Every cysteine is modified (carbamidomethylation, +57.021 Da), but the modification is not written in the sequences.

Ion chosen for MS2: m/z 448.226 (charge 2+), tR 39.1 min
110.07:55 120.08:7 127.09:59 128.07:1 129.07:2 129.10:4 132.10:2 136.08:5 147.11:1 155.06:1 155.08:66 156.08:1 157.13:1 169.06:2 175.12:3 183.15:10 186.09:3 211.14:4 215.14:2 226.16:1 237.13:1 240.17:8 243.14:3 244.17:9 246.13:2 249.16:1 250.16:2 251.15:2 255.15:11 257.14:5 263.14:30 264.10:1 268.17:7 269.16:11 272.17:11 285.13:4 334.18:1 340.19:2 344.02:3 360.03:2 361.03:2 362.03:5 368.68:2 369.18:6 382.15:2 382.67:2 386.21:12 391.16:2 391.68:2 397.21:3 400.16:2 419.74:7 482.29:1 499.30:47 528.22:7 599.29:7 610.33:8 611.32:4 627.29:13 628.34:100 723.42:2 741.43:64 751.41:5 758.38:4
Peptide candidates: {"HFDQVHL": 0.70, "anything else": 0.30}
Marked peaks: Imm-H (110.07), b5 (627.29), y2 (269.16), b4 (528.22), a5 (599.29), Imm-F (120.08), a2 (257.14), b2 (285.13), y6 (758.38), y5 (611.32), b6 2+ (382.67), y2-H2O (251.15), b3-H2O (382.15), y1 (132.10), b3 (400.16)

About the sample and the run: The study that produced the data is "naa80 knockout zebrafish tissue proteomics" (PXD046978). Source organism: Danio rerio. Sample details: material: gut; genotype: wild type. The digest was prepared with trypsin. Fragmentation by HCD; spectra measured on Orbitrap Exploris 480.